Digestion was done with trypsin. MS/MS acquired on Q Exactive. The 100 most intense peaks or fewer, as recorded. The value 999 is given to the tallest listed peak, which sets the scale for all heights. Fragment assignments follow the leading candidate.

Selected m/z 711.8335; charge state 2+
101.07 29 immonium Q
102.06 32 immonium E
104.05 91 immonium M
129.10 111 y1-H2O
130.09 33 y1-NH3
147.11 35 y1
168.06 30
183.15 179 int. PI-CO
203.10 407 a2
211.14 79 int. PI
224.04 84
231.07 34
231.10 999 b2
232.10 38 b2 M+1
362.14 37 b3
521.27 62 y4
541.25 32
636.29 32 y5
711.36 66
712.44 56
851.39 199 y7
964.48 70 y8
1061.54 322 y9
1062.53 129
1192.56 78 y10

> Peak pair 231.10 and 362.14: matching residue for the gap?
A gap of 131.04 fits methionine (M), residue mass 131.04.

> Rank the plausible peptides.
TEMPISQDMKDK
Probability: 99%

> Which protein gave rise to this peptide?
CTP synthase (pyrG, P13242), residues 213 to 224.